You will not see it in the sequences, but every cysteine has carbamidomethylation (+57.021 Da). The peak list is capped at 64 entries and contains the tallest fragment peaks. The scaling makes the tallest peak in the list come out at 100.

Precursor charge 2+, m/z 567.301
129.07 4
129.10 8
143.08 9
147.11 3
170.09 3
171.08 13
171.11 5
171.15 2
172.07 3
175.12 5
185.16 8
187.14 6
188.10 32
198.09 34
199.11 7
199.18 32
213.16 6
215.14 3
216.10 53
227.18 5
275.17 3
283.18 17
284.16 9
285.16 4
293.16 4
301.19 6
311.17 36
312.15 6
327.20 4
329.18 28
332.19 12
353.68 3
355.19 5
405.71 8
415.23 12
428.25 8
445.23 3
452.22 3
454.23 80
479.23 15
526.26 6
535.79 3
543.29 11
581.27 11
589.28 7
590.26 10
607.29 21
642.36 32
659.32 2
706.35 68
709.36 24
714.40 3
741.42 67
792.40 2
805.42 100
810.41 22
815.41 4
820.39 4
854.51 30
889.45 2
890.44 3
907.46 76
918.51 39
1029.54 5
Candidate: NTIVVQM[Oxidation]GGAK
How sure: 99%
Not ruled out: none found
Mods: oxidation on M7; Chemical formula: C47H84N14O16S; Calculated monoisotopic mass: 1132.5910 Da; Explained intensity: 63%; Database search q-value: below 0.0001; Source protein: 1,4-dihydroxy-2-naphthoate octaprenyltransferase (menA, A5FG71); Neutral mass: 1132.587 Da
Interpreted peaks:
- y8, 805.42
- y7, 706.35
- y8-CH4SO, 741.42
- b2, 216.10
- y9, 918.51
- b3-H2O, 311.17
- b2-H2O, 198.09
- a2, 188.10
- y7-CH4SO, 642.36
- y9-CH4SO, 854.51
- b3, 329.18
- y6, 607.29
- y5, 479.23
- y4, 332.19
- y5-CH4SO, 415.23
- y6-CH4SO, 543.29
- y6-NH3, 590.26
- int IV-CO, 185.16
- y1-H2O, 129.10
- b4, 428.25
- int TI-CO, 187.14
- b3-NH3, 312.15
- int IV, 213.16
- a3, 301.19
- int VVQ, 327.20
- int GA, 129.07
- y1, 147.11
- int TI, 215.14
- y3, 275.17
- y7^2, 353.68
Probably co-isolated: LIPTKENYR [z=2] - y1 175.12, b2 227.18, y3 452.22, y4 581.27, y5 709.36, y6 810.41, y7 907.46

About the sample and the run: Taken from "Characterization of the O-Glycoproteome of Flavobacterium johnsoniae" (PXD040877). The sample was taken from Flavobacterium johnsoniae UW101. Conditions of this sample: strain: UW101; extract: SDS-PAGE gel bands, trypsin digest. The digesting enzyme was trypsin. Mass spectrometer: Orbitrap Fusion Lumos.